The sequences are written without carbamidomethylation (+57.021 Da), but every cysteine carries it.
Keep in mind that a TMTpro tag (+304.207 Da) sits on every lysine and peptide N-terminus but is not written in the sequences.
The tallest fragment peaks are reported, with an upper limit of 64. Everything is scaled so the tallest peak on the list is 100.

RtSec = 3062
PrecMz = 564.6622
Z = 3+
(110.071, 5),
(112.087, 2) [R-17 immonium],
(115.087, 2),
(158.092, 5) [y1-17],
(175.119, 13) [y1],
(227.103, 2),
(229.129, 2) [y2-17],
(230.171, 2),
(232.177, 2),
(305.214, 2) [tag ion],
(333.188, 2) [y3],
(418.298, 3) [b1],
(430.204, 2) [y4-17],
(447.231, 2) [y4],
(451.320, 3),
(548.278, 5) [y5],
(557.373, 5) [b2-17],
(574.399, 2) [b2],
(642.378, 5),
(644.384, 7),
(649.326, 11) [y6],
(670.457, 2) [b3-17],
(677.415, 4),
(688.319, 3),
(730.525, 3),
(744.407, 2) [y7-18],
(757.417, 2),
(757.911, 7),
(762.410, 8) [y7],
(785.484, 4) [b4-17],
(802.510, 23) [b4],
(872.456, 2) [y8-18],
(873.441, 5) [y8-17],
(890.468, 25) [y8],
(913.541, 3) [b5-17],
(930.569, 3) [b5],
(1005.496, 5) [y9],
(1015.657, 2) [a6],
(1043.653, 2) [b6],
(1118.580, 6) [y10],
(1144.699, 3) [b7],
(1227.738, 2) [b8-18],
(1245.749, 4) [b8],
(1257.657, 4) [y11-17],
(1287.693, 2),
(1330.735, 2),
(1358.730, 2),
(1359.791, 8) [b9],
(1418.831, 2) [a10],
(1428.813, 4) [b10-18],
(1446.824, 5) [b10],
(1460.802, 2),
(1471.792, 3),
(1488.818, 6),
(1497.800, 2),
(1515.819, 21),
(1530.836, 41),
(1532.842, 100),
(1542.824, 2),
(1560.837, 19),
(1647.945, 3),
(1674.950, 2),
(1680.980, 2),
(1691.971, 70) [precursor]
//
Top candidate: LRLDQLTTNSAR (prob. 99%)
Modifications: only the fixed ones | Theoretical neutral mass: 1690.9651 Da | Error: -0.2 ppm | Share of listed intensity explained: 50% | Cleavages seen: 11 of 11 | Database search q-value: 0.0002 | Organism: Rattus norvegicus

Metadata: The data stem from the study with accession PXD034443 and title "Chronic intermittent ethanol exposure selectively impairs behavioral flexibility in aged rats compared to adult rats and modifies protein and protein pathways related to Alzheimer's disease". The sample originates from Rattus norvegicus. Sample details: material: hippocampus; time: aged (70 weeks old at start); tmt mix: ethanol gavage and water gavage rats; fraction: 14. The digesting enzyme was trypsin. The instrument was Q Exactive HF.